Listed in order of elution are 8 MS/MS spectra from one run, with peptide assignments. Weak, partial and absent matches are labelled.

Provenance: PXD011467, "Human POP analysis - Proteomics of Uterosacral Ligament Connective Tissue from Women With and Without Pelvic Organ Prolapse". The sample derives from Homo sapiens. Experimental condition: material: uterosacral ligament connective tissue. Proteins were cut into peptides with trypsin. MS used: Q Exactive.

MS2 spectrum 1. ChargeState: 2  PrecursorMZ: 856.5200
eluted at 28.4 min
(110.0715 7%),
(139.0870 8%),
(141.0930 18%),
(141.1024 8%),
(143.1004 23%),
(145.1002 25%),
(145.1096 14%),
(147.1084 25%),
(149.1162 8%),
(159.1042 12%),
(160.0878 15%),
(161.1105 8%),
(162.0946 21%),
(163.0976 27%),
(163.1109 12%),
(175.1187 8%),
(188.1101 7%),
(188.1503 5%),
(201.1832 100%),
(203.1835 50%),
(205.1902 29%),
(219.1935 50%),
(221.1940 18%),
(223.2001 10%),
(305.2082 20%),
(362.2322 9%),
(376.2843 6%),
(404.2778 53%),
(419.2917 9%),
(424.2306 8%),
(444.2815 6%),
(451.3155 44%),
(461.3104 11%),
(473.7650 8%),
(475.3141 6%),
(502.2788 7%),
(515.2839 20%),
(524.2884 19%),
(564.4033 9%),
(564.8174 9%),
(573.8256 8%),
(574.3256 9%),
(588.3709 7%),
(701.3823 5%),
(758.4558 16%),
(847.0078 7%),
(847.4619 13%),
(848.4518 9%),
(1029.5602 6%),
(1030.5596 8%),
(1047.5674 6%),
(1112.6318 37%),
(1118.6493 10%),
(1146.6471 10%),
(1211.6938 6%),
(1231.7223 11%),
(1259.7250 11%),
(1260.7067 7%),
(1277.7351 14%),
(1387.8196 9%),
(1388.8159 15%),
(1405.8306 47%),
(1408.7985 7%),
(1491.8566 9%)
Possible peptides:
- [iTRAQ8plex]-REQEVTVLK[iTRAQ8plex] picked at isotope +2 | 99%
Precursor neutral mass: 1711.025 Da (M+2 peak)
Interpreted peaks: 451.3155 = y1 | 515.2839 = b6-H2O++ | 524.2884 = b6++ | 847.4619 = b4 | 461.3104 = b1 | 1259.7250 = b8 | 1231.7223 = y8-H2O | 1146.6471 = b7 | 1118.6493 = a7 | 574.3256 = b7++ iso1 | 564.8174 = b7-H2O++ | 564.4033 = y2 | 473.7650 = b5++ | 1030.5596 = b6-NH3 | 573.8256 = b7++ | 424.2306 = b4++ | 847.0078 = precursor-NH3++ | 1047.5674 = b6 | 1029.5602 = b6-H2O | 701.3823 = b3-NH3

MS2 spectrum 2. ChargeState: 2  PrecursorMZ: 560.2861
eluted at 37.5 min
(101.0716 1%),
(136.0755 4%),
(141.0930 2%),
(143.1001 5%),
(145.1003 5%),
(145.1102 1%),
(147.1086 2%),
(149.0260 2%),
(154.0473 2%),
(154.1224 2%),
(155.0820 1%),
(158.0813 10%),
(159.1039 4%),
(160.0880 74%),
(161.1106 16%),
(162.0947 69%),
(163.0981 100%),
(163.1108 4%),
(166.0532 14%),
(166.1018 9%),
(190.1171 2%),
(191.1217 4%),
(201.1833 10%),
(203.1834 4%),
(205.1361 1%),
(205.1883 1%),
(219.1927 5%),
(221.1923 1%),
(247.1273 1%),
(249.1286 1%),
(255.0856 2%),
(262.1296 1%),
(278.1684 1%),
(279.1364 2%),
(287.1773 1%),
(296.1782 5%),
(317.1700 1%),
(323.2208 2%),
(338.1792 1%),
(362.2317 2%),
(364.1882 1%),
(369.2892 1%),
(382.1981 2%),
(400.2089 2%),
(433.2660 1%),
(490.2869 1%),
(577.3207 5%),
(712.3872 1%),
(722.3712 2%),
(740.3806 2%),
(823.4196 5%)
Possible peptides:
- [iTRAQ8plex]-GAGSYTIM[Oxidation] | 90%
Precursor neutral mass: 1118.558 Da
Interpreted peaks: 166.0532 = y1 | 823.4196 = b6-H2O | 577.3207 = b4 | 136.0755 = Imm-Y | 279.1364 = y2 | 362.2317 = b1 | 740.3806 = b5 | 722.3712 = b5-H2O | 490.2869 = b3 | 433.2660 = b2 | 712.3872 = a5

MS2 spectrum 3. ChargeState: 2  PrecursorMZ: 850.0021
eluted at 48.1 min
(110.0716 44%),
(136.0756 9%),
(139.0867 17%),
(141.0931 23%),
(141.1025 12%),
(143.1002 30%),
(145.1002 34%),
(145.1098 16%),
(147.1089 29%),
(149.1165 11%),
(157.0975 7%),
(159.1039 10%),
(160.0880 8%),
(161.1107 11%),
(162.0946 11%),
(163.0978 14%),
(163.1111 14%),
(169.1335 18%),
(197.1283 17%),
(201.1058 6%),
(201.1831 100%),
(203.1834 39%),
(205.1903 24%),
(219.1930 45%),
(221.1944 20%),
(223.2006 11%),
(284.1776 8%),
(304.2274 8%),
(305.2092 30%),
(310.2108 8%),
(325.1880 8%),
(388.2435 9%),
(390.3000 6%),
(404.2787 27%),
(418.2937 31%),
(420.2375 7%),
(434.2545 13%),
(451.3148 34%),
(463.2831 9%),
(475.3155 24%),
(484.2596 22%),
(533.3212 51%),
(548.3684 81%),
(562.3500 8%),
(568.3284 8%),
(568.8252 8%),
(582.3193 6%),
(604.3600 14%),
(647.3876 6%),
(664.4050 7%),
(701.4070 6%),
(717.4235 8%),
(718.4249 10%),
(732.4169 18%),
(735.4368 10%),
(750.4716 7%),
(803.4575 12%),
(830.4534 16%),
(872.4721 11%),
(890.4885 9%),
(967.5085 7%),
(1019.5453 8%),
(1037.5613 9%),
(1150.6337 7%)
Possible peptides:
- [iTRAQ8plex]-LDAQASFLPK[iTRAQ8plex] picked at isotope +1 | 99%
Precursor neutral mass: 1697.990 Da (M+1 peak)
Interpreted peaks: 548.3684 = y2 | 533.3212 = b2 | 451.3148 = y1 | 418.2937 = b1 | 305.2092 = intact tag | 732.4169 = b4 | 604.3600 = b3 | 803.4575 = b5 | 872.4721 = b6-H2O | 890.4885 = b6 | 1037.5613 = b7 | 1019.5453 = b7-H2O | 1150.6337 = b8 | 390.3000 = a1

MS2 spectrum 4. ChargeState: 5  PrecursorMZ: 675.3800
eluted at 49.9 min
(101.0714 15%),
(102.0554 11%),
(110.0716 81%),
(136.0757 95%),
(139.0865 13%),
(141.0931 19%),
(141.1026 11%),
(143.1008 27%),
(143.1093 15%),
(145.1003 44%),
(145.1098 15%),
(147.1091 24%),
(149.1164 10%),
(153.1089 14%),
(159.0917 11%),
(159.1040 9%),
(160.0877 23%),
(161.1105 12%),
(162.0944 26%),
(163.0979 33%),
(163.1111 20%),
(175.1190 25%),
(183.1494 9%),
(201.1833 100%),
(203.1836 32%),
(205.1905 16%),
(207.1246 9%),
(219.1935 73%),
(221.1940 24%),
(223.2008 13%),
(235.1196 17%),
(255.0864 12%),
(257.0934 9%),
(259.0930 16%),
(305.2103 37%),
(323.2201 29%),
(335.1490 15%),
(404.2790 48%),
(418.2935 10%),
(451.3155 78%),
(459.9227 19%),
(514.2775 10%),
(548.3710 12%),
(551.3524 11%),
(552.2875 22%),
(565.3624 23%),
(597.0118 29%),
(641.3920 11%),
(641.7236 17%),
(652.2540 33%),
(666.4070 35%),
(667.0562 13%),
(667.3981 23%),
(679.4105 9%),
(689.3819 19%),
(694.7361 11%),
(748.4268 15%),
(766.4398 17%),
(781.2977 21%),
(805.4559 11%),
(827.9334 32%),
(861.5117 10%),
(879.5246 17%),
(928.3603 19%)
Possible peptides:
- [iTRAQ8plex]-VFQSLPHEN[Deamidated]K[iTRAQ8plex]PLTLSNYQTNK[iTRAQ8plex] picked at isotope +1 | 35%
- [iTRAQ8plex]-VFQSLPHENK[iTRAQ8plex]PLTLSN[Deamidated]YQTNK[iTRAQ8plex] picked at isotope +1 | 25%
- [iTRAQ8plex]-VFQSLPHENK[iTRAQ8plex]PLTLSNYQTNK[iTRAQ8plex] picked at isotope +2 | 20%
- [iTRAQ8plex]-VFQSLPHENK[iTRAQ8plex]PLTLSNYQ[Deamidated]TNK[iTRAQ8plex] picked at isotope +1 | 5%
Precursor neutral mass: 3371.864 Da (M+1 peak)
Interpreted peaks for the first candidate: 136.0757 = Imm-Y | 110.0716 = Imm-H | 451.3155 = y1 | 404.2790 = b1 | 305.2103 = intact tag | 666.4070 = y3 | 565.3624 = y2 | 667.3981 = b12+++ | 879.5246 = b5 | 766.4398 = b4 | 101.0714 = Imm-Q | 748.4268 = b4-H2O | 551.3524 = b2 | 102.0554 = Imm-E | 861.5117 = b5-H2O | 679.4105 = b3

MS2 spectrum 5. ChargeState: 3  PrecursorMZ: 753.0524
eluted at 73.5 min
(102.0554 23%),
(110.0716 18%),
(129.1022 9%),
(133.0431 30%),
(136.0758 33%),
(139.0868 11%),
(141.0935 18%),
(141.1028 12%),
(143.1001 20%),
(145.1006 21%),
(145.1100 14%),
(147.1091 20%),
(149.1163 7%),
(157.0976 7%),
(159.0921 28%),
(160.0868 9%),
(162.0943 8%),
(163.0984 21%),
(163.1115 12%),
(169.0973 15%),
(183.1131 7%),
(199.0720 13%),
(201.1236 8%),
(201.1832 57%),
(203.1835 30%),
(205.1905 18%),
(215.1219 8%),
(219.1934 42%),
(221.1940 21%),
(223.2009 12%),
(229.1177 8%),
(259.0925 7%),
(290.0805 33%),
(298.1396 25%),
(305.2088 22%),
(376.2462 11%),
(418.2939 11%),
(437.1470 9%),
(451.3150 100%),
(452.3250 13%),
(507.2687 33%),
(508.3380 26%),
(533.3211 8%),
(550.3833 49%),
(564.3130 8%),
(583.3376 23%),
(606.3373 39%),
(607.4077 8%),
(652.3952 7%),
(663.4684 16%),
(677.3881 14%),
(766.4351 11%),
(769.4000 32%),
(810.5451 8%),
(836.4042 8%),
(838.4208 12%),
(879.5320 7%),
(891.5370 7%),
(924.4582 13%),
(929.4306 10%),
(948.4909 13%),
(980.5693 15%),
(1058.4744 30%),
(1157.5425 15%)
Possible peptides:
- [iTRAQ8plex]-SDVYC[Carbamidomethyl]EVC[Carbamidomethyl]EFLVK[iTRAQ8plex] picked at isotope +1 | 99%
Precursor neutral mass: 2256.135 Da (M+1 peak)
Interpreted peaks: 451.3150 = y1 | 550.3833 = y2 | 606.3373 = b3 | 507.2687 = b2 | 136.0758 = Imm-Y | 769.4000 = b4 | 1058.4744 = b6 | 133.0431 = Imm-C(cam) | 102.0554 = Imm-E | 305.2088 = intact tag | 663.4684 = y3 | 1157.5425 = b7 | 929.4306 = b5 | 437.1470 = int C[Carbamidomethyl]EF | 810.5451 = y4

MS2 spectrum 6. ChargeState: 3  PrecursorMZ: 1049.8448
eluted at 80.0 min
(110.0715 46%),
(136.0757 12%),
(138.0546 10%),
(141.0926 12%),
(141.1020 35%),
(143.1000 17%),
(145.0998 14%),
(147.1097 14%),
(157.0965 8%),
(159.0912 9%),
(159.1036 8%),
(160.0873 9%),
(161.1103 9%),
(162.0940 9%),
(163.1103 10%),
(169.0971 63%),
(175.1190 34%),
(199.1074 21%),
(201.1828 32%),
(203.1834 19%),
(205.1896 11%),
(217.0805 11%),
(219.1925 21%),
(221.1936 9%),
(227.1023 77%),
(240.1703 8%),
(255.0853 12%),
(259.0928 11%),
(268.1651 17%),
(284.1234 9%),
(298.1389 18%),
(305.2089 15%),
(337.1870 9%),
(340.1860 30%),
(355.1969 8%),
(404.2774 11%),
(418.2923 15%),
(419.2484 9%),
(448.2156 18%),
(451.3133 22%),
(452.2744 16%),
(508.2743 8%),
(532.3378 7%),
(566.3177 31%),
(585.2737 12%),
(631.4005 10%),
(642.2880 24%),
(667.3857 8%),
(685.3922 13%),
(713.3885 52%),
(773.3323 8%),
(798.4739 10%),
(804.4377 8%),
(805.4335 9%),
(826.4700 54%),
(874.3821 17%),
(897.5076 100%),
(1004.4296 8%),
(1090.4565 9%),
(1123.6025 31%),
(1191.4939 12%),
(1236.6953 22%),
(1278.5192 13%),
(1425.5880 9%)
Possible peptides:
- [iTRAQ8plex]-FNFLAPELPAVSEFSTSETMGHSADR picked at isotope +3 | 99%
Precursor neutral mass: 3146.513 Da (M+3 peak)
Interpreted peaks: 897.5076 = b5 | 227.1023 = int PE | 169.0971 = int AP | 826.4700 = b4 | 713.3885 = b3 | 110.0715 = Imm-H | 141.1020 = int AP-CO | 175.1190 = y1 | 1123.6025 = b7 | 566.3177 = b2 | 340.1860 = int PEL | 642.2880 = y6 | 1236.6953 = b8 | 199.1074 = int PE-CO | 298.1389 = int APE | 448.2156 = y4 | 268.1651 = int PAV | 874.3821 = y8 | 452.2744 = b1 | 305.2089 = intact tag | 685.3922 = a3 | 1278.5192 = y12 | 1191.4939 = y11 | 585.2737 = y5 | 217.0805 = int SE | 798.4739 = a4 | 1090.4565 = y10 | 1425.5880 = y13 | 773.3323 = y7 | 355.1969 = int PAVS | 508.2743 = int PELPA

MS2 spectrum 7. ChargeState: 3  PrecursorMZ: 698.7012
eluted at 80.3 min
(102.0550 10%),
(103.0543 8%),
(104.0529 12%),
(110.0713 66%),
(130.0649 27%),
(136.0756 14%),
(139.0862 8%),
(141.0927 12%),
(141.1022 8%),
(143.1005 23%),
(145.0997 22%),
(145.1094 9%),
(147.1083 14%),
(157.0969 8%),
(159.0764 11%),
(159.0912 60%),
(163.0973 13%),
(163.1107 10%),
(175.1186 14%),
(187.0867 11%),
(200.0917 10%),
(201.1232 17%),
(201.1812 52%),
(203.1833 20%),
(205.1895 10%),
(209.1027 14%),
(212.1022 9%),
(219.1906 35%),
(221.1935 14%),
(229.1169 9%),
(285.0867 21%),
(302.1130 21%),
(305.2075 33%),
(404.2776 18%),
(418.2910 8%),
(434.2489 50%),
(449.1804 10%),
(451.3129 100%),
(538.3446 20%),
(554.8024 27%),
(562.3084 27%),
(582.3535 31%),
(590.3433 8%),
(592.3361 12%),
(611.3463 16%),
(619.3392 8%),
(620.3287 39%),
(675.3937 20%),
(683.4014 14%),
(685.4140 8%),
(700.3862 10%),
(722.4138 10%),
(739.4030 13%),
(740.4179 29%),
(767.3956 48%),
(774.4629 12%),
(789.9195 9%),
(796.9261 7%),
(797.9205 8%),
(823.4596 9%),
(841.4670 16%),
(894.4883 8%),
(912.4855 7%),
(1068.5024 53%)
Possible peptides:
- [iTRAQ8plex]-EWFWDLATGTMK[iTRAQ8plex] picked at isotope +1 | 99%
Precursor neutral mass: 2093.082 Da (M+1 peak)
Interpreted peaks: 451.3129 = y1 | 159.0912 = Imm-W | 1068.5024 = b5 | 434.2489 = b1 | 767.3956 = b3 | 620.3287 = b2 | 305.2075 = intact tag | 582.3535 = y2 | 740.4179 = y4 | 302.1130 = int WD | 201.1232 = int DL-CO | 841.4670 = y5 | 683.4014 = y3 | 739.4030 = a3 | 104.0529 = Imm-M | 592.3361 = a2 | 159.0764 = int TG | 722.4138 = y4-H2O | 102.0550 = Imm-E | 449.1804 = int FWD | 823.4596 = y5-H2O | 229.1169 = int DL | 894.4883 = y6-H2O

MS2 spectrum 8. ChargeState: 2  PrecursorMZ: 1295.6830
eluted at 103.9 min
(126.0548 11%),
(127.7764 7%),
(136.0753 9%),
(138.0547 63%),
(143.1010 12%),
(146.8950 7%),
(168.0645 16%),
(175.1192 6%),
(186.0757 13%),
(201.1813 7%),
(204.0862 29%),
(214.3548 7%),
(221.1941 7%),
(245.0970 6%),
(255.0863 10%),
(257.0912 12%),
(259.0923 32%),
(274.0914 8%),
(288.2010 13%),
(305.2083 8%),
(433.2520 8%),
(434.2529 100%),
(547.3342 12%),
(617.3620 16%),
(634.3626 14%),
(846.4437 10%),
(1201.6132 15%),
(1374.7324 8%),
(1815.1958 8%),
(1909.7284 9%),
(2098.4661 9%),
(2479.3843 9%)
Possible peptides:
- [iTRAQ8plex]-EISPDTTLLDLQNNDISELR | 90%
Precursor neutral mass: 2589.351 Da
Interpreted peaks: 434.2529 = b1 | 617.3620 = y5 | 1201.6132 = y10 | 634.3626 = b3 | 288.2010 = y2 | 547.3342 = b2 | 846.4437 = b5 | 305.2083 = intact tag | 175.1192 = y1